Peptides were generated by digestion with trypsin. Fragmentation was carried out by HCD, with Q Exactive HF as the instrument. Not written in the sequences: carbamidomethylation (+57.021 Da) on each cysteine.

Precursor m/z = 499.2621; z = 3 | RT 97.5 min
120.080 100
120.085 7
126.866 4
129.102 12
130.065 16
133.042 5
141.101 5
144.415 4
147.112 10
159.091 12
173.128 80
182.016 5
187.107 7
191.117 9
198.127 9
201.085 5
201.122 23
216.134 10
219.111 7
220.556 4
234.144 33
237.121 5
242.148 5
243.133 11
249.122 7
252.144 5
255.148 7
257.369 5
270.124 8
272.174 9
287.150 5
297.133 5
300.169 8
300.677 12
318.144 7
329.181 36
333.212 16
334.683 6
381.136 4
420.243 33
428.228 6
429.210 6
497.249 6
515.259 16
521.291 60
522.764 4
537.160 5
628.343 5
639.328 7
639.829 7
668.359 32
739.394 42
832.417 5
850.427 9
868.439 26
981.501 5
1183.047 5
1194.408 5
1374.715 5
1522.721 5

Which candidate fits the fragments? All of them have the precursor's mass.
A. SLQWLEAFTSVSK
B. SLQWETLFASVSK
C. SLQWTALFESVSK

Answer: A
Looking at matched b and y ions, we get 13 for A, 7 for B and 7 for C.

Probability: 99%
Ion assignments: 147.112 (y1), 234.144 (y2), 333.212 (y3), 420.243 (y4), 521.291 (y5), 668.359 (y6), 334.683 (y6++), 739.394 (y7), 868.439 (y8), 201.122 (b2), 329.181 (b3), 515.259 (b4), 628.343 (b5), 129.102 (y1-H2O), 216.134 (y2-H2O), 252.144 (y5-H2O++), 850.427 (y8-H2O), 639.328 (y11-H2O++), 497.249 (b4-H2O), 173.128 (a2), 187.107 (internal-SV), 191.117 (internal-AF-CO), 201.085 (internal-EA), 219.111 (internal-AF), 242.148 (internal-LQ), 243.133 (internal-LE), 249.122 (internal-FT), 272.174 (internal-WL-CO), 300.169 (internal-WL), 428.228 (internal-LQW), 429.210 (internal-WLE), 120.080 (imm. F), 159.091 (imm. W), 639.829 (y11-H2O++ isotope)